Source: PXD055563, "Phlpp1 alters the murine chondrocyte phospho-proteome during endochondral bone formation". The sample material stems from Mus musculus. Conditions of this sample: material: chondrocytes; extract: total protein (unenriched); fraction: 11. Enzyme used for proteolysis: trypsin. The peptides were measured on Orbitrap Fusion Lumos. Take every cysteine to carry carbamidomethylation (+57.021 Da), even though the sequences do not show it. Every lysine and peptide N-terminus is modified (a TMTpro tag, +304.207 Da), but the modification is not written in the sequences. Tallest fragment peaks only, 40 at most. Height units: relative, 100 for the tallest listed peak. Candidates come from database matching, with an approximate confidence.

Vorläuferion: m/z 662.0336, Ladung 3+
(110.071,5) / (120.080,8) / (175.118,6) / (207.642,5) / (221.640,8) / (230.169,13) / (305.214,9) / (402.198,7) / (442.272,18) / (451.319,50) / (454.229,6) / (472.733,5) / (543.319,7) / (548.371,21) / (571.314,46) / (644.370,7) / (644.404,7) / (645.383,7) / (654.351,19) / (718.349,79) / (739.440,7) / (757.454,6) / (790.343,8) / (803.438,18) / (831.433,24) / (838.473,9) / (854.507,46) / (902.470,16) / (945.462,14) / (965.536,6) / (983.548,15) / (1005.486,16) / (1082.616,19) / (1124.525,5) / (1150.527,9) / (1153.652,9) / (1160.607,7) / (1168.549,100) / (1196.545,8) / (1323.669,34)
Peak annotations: y1 +R = 175.118; y5 = 644.370; y6 +I = 757.454; y7 +P = 854.507; y8 +E = 983.548; y9 +V = 1082.616; y10 +A = 1153.652; b1 +H = 442.272; b1^2 = 221.640; b2 +E = 571.314; b3 +M[Oxidation] = 718.349; b4 +L = 831.433; b5 +A = 902.470; y6-18 = 739.440; y8-18 = 965.536; b3-64 = 654.351; b5-64 = 838.473; a2 = 543.319; a4 = 803.438; internal EPIN = 454.229; H immonium = 110.071; whole tag = 305.214
Likeliest peptide: HEM[Oxidation]LAVEPINELLR 0.99
Monoisotopic mass: 1983.0784 Da
Explained intensity: 54%
Bond coverage: 10 of 13
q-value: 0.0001
Species: Mus musculus